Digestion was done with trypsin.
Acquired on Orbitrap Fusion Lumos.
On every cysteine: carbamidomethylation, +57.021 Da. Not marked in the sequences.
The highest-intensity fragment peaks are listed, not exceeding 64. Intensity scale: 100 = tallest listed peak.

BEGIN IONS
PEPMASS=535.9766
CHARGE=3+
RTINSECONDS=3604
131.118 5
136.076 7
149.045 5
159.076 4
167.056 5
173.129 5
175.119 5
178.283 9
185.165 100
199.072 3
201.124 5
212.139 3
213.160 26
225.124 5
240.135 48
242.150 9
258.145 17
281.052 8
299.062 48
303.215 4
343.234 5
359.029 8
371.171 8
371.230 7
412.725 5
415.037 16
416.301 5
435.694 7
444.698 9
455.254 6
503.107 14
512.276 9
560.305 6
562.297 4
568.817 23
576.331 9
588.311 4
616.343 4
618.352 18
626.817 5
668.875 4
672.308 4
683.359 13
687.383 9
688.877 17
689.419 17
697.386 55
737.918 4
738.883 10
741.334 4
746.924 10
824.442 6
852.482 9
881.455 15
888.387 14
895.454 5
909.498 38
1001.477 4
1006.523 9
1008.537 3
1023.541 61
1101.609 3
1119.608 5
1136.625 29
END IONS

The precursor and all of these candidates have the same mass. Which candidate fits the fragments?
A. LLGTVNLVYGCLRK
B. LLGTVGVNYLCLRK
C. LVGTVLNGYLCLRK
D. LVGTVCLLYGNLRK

It's C: LVGTVLNGYLCLRK. The number of matched b and y ions is 4 for A, 6 for B, 17 for C and 10 for D.

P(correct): 0.99
Ions assigned:
m/z 303.215: y2
m/z 416.301: y3
m/z 576.331: y4
m/z 689.419: y5
m/z 852.482: y6
m/z 909.498: y7
m/z 455.254: y7 2+
m/z 1023.541: y8
m/z 512.276: y8 2+
m/z 1136.625: y9
m/z 568.817: y9 2+
m/z 618.352: y10 2+
m/z 668.875: y11 2+
m/z 697.386: y12 2+
m/z 746.924: y13 2+
m/z 213.160: b2
m/z 371.230: b4
m/z 1006.523: y8-NH3
m/z 1119.608: y9-NH3
m/z 560.305: y9-NH3 2+
m/z 688.877: y12-NH3 2+
m/z 737.918: y13-H2O 2+
m/z 185.165: a2
m/z 343.234: a4
m/z 159.076: int(GT)
m/z 173.129: int(TV-CO)
m/z 201.124: int(TV)
m/z 240.135: int(VGT-H2O)
m/z 258.145: int(VGT)
m/z 136.076: imm. Y